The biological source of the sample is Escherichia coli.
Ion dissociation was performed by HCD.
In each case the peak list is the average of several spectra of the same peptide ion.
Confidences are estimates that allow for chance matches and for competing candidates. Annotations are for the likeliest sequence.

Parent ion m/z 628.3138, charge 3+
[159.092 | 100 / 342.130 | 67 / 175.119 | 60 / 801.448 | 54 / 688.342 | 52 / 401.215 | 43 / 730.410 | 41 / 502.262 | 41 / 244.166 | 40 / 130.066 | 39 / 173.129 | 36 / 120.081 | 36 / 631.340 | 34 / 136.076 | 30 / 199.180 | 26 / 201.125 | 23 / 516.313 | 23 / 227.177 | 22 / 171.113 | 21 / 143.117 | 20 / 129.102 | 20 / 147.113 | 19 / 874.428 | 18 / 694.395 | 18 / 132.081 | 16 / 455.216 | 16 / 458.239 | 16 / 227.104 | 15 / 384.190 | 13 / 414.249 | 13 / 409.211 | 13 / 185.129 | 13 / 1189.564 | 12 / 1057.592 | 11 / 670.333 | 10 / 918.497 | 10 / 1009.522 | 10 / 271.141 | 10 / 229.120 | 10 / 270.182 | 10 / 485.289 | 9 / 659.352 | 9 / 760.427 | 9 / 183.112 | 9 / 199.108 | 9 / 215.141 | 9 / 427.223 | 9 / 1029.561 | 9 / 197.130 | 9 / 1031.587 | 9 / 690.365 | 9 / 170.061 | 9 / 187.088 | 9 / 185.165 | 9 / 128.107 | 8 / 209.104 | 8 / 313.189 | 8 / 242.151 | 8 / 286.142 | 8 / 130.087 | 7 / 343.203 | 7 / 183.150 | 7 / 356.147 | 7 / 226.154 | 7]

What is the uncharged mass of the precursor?
Multiplying (m/z − 1.00728) by 3 gives a neutral mass of 1881.920 Da.

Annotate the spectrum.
{"y1": 175.12, "y3": 401.22, "y4": 502.26, "y5": 688.34, "y6": 874.43, "y9": 1189.56, "b2": 171.11, "b3": 270.18, "b7": 694.40, "b10": 1009.52, "y3-NH3": 384.19, "y5-H2O": 670.33, "a2": 143.12, "Imm-W": 159.09}

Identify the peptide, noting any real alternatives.
GLVLSHSPSMWWTPER
Assignment confidence: near certain

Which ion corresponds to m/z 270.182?
At m/z 270.182: b3, corresponding to the first 3 residues (GLV), charge 1+.

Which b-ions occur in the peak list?
b2, b3, b7 and b10.

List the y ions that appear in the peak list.
y1, y3, y4, y5, y6 and y9.

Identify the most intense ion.
At m/z 159.092: Imm-W, corresponding to the immonium ion of tryptophan.